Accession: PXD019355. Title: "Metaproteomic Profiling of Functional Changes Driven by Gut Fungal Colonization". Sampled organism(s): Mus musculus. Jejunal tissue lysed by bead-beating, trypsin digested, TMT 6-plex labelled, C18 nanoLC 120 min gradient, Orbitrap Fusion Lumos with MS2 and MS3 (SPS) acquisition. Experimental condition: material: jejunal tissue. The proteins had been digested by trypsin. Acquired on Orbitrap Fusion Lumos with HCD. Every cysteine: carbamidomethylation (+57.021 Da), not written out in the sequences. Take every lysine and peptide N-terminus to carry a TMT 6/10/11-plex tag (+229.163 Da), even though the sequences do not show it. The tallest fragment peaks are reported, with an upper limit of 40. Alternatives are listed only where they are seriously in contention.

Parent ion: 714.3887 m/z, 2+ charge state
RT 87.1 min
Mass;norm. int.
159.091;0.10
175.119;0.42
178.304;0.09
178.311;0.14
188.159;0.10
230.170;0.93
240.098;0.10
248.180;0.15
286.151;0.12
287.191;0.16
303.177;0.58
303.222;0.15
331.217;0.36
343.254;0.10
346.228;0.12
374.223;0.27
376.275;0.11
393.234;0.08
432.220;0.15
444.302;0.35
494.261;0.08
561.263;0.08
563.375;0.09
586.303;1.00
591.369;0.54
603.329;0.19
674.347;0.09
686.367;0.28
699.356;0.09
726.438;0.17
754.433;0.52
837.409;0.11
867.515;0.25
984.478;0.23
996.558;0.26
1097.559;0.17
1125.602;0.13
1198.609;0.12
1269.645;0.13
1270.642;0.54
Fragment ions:
- y(1), 175.119
- y(2), 303.177
- y(3), 432.220
- y(4), 561.263
- y(5), 674.347
- y(6), 837.409
- y(7), 984.478
- y(8), 1097.559
- b(1), 331.217
- b(2), 444.302
- b(3), 591.369
- b(4), 754.433
- b(5), 867.515
- b(6), 996.558
- b(7), 1125.602
- y(2)-NH3, 286.151
- a(1), 303.222
- a(3), 563.375
- a(4), 726.438
- cleaved tag, 230.170
Best candidate: TLFYLEEQR
P(correct): 0.99
Monoisotopic mass: 1426.7659 Da | Intensity explained: 59% | Bonds covered: 8 of 8 | Protein match: Unconventional myosin-Ia (Myo1a, O88329) | Organism: Mus musculus | Stretches of unproven order: none